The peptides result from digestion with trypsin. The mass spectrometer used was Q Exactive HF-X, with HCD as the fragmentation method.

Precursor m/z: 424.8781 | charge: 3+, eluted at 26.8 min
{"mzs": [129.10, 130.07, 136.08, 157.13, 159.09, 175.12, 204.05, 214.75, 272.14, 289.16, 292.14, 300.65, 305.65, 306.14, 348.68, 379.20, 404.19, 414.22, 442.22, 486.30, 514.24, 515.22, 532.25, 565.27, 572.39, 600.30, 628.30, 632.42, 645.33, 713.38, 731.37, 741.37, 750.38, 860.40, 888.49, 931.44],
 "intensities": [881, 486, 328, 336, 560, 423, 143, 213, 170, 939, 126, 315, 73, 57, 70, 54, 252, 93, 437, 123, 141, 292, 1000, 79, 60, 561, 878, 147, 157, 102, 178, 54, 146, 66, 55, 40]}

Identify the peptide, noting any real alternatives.
NRGNWLQDNR
Estimated confidence: very high, 99%

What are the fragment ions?
ion	m/z
y4	532.25
y2	289.16
b5	628.30
a5	600.30
imm. W	159.09
b4	442.22
y1	175.12
y4-NH3	515.22
y3	404.19
y2-NH3	272.14
y5	645.33
y4-H2O	514.24
a4	414.22
b5-H2O++	305.65
b5-NH3++	306.14

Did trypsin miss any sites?
1 altogether: after R2.

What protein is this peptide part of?
RNA guanine-N7 methyltransferase activating subunit (Ramac, Q9CQY2), residues 53 to 62; the same sequence is also encoded elsewhere (other genes: 1).

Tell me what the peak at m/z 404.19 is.
Ion y3 is the peak at m/z 404.19: the last 3 residues (DNR), charge 1+.

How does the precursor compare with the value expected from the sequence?
Expected m/z 424.8779; deviation +0.4 ppm.